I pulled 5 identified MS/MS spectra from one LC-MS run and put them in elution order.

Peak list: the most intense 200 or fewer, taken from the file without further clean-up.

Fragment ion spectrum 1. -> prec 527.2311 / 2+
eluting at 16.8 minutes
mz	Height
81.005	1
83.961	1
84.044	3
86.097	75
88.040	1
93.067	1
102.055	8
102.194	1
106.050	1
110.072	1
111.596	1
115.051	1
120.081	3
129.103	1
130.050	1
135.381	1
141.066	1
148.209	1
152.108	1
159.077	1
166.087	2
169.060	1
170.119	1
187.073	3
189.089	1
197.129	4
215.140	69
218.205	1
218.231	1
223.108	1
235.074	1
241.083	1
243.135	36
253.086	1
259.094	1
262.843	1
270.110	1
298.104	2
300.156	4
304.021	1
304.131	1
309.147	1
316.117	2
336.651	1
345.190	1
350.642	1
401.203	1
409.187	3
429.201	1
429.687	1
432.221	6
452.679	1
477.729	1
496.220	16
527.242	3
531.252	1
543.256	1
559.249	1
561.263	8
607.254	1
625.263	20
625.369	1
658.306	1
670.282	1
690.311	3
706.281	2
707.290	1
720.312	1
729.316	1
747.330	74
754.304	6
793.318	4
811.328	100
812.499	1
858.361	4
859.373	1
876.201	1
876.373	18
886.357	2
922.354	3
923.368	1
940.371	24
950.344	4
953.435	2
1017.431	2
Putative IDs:
1. LEGEESRM[+15.9949]S (99%)
What each peak is: 106.050 -> y1+ | 253.086 -> y2+ | 409.187 -> y3+ | 496.220 -> y4+ | 625.263 -> y5+ | 754.304 -> y6+ | 811.328 -> y7+ | 940.371 -> y8+ | 243.135 -> b2+ | 300.156 -> b3+ | 429.201 -> b4+ | 88.040 -> y1-H2O+ | 189.089 -> y2-CH4SO+ | 235.074 -> y2-H2O+ | 345.190 -> y3-CH4SO+ | 432.221 -> y4-CH4SO+ | 561.263 -> y5-CH4SO+ | 607.254 -> y5-H2O+ | 304.131 -> y5-H2O++ | 690.311 -> y6-CH4SO+ | 747.330 -> y7-CH4SO+ | 793.318 -> y7-H2O+ | 876.373 -> y8-CH4SO+ | 922.354 -> y8-H2O+ | 215.140 -> a2+ | 401.203 -> a4+ | 159.077 -> EG-CO internal | 169.060 -> EG-H2O internal | 187.073 -> EG internal | 241.083 -> EE-H2O internal | 259.094 -> EE internal | 298.104 -> EGE-H2O internal | 316.117 -> EGE internal | 84.044 -> immonium E-H2O | 86.097 -> immonium L/I | 102.055 -> immonium E

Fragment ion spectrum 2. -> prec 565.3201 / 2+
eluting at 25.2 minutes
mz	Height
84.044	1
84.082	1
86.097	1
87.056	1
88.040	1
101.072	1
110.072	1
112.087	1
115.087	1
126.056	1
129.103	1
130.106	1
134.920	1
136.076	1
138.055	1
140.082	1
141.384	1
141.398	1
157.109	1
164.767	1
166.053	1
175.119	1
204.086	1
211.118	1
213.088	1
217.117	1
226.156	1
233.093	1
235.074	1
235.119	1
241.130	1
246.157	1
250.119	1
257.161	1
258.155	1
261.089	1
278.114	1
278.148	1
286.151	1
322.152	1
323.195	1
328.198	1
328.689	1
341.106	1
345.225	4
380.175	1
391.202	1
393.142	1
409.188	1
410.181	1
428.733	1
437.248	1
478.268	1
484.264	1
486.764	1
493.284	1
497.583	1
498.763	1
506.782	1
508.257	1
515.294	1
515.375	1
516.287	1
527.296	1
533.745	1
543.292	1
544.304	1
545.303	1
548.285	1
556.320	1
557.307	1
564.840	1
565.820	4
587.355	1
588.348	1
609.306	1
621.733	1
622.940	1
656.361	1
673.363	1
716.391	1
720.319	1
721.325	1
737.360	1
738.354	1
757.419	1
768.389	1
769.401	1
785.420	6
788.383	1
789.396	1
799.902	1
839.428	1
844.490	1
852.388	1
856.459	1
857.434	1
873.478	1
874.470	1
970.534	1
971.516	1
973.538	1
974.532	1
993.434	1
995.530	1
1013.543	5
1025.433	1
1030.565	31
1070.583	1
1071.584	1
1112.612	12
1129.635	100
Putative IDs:
1. REKELEARV (90%)
What each peak is: 345.225 -> y3+ | 587.355 -> y5+ | 716.391 -> y6+ | 844.490 -> y7+ | 973.538 -> y8+ | 286.151 -> b2+ | 543.292 -> b4+ | 656.361 -> b5+ | 328.689 -> b5++ | 785.420 -> b6+ | 856.459 -> b7+ | 428.733 -> b7++ | 506.782 -> b8++ | 257.161 -> y2-NH3+ | 328.198 -> y3-NH3+ | 478.268 -> y8-H2O++ | 768.389 -> b6-NH3+ | 839.428 -> b7-NH3+ | 995.530 -> b8-NH3+ | 258.155 -> a2+ | 515.294 -> a4+ | 757.419 -> a6+ | 556.320 -> precursor-H2O++ | 1129.635 -> precursor+ | 84.044 -> immonium E-H2O | 84.082 -> immonium K-NH3 | 86.097 -> immonium L/I | 112.087 -> immonium R-NH3

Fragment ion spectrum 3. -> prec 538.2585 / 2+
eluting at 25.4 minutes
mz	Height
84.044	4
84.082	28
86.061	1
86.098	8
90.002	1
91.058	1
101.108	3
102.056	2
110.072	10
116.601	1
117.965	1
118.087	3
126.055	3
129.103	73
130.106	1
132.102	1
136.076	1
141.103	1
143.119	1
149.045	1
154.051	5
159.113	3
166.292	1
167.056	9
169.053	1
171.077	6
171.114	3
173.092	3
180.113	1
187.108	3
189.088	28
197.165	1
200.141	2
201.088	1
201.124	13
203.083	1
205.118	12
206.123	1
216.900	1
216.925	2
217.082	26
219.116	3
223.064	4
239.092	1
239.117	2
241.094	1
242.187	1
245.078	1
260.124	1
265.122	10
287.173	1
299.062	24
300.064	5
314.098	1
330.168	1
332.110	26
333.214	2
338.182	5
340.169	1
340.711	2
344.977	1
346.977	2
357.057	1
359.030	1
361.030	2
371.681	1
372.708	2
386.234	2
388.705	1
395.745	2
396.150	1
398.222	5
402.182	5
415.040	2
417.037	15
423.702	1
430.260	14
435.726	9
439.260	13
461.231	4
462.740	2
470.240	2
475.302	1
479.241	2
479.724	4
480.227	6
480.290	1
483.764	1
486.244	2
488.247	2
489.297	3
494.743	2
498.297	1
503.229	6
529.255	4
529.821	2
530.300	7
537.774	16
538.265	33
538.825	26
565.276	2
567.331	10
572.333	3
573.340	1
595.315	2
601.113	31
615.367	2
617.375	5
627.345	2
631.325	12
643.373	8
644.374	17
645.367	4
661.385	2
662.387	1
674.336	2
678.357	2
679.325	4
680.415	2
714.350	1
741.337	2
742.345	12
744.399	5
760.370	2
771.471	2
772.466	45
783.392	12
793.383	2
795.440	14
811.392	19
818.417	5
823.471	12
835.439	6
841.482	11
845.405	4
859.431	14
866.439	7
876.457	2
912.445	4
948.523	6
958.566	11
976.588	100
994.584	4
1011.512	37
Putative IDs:
1. SEDLKTHM[+15.9949]V (99%)
What each peak is: 118.087 -> y1+ | 265.122 -> y2+ | 402.182 -> y3+ | 503.229 -> y4+ | 631.325 -> y5+ | 372.708 -> y6++ | 859.431 -> y7+ | 494.743 -> y8++ | 217.082 -> b2+ | 332.110 -> b3+ | 674.336 -> b6+ | 811.392 -> b7+ | 479.724 -> b8++ | 201.124 -> y2-CH4SO+ | 338.182 -> y3-CH4SO+ | 680.415 -> y6-CH4SO+ | 340.711 -> y6-CH4SO++ | 795.440 -> y7-CH4SO+ | 314.098 -> b3-H2O+ | 793.383 -> b7-H2O+ | 189.088 -> a2+ | 529.255 -> precursor-H2O++ | 480.290 -> LKTH internal | 84.044 -> immonium E-H2O | 84.082 -> immonium K-NH3 | 86.098 -> immonium L/I | 101.108 -> immonium K | 102.056 -> immonium E | 110.072 -> immonium H

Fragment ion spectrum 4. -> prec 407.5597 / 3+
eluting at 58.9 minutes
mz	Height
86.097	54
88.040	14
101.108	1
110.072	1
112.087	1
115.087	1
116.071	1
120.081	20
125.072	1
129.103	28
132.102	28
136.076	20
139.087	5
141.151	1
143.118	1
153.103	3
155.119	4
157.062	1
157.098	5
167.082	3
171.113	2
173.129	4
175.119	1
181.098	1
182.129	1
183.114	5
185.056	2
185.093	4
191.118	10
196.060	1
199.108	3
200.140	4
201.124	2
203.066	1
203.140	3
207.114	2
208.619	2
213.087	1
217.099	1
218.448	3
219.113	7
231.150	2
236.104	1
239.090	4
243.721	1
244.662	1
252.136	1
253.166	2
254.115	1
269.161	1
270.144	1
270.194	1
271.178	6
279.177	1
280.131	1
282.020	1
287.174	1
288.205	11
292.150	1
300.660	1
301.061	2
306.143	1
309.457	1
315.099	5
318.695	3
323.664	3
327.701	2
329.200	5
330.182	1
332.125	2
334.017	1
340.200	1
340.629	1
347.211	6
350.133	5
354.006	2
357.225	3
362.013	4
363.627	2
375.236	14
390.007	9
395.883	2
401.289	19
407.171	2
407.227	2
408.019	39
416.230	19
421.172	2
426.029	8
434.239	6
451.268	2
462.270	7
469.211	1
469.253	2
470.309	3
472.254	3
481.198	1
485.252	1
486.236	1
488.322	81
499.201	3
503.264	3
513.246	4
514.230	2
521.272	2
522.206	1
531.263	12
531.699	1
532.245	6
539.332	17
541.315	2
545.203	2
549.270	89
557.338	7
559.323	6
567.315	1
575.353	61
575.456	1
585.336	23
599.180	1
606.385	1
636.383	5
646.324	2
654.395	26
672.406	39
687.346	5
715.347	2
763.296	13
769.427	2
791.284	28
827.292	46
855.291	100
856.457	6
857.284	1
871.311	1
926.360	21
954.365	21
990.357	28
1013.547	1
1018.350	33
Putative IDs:
1. KAFSDPSSLRL (99%)
What each peak is: 132.102 -> y1+ | 288.205 -> y2+ | 401.289 -> y3+ | 488.322 -> y4+ | 244.662 -> y4++ | 575.353 -> y5+ | 672.406 -> y6+ | 200.140 -> b2+ | 347.211 -> b3+ | 434.239 -> b4+ | 549.270 -> b5+ | 646.324 -> b6+ | 323.664 -> b6++ | 270.194 -> y2-H2O+ | 271.178 -> y2-NH3+ | 470.309 -> y4-H2O+ | 557.338 -> y5-H2O+ | 279.177 -> y5-H2O++ | 654.395 -> y6-H2O+ | 327.701 -> y6-H2O++ | 769.427 -> y7-H2O+ | 856.457 -> y8-H2O+ | 182.129 -> b2-H2O+ | 183.114 -> b2-NH3+ | 329.200 -> b3-H2O+ | 330.182 -> b3-NH3+ | 416.230 -> b4-H2O+ | 208.619 -> b4-H2O++ | 531.263 -> b5-H2O+ | 532.245 -> b5-NH3+ | 715.347 -> b7-H2O+ | 101.108 -> a1+ | 521.272 -> a5+ | 157.098 -> PS-CO internal | 167.082 -> PS-H2O internal | 173.129 -> SL-CO internal | 185.056 -> SD-H2O internal | 185.093 -> PS internal | 191.118 -> AF-CO internal | 201.124 -> SL internal | 203.066 -> SD internal | 213.087 -> DP internal | 219.113 -> AF internal | 332.125 -> FSD-H2O internal | 350.133 -> FSD internal | 357.225 -> SLR internal | 421.172 -> AFSD internal | 541.315 -> PSSLR internal | 86.097 -> immonium L/I | 88.040 -> immonium D | 112.087 -> immonium R-NH3 | 120.081 -> immonium F

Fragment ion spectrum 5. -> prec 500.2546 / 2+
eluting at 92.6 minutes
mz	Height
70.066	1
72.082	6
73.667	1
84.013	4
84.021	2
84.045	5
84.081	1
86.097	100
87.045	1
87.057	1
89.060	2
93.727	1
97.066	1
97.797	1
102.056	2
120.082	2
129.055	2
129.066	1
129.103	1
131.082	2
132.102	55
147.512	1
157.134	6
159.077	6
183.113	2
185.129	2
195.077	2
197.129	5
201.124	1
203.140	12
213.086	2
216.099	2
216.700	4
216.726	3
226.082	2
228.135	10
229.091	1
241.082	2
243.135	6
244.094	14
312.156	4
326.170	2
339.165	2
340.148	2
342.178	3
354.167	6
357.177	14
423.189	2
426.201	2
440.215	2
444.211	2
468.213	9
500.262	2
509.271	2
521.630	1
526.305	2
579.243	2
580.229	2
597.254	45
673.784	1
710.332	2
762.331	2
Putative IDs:
1. [-17.0265]-QELNELSAI (99%)
What each peak is: 132.102 -> y1+ | 203.140 -> y2+ | 241.082 -> b2+ | 354.167 -> b3+ | 468.213 -> b4+ | 597.254 -> b5+ | 710.332 -> b6+ | 185.129 -> y2-H2O+ | 579.243 -> b5-H2O+ | 580.229 -> b5-NH3+ | 84.045 -> a1+ | 213.086 -> a2+ | 326.170 -> a3+ | 440.215 -> a4+ | 131.082 -> SA-CO internal | 159.077 -> SA internal | 183.113 -> LS-H2O internal | 201.124 -> LS internal | 216.099 -> NE-CO internal | 226.082 -> NE-H2O internal | 228.135 -> LN internal | 243.135 -> EL internal | 244.094 -> NE internal | 339.165 -> ELN-H2O internal | 357.177 -> ELN internal | 444.211 -> NELS internal | 86.097 -> immonium L/I | 87.057 -> immonium N | 102.056 -> immonium E

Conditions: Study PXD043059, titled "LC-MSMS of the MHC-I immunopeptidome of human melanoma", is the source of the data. Species: Homo sapiens. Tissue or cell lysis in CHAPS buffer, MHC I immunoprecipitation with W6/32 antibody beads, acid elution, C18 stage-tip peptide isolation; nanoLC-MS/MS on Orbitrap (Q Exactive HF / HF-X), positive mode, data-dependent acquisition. Recorded for this sample: extract: MHC class I immunoprecipitated peptides. The analysis was done without digesting the sample with a protease.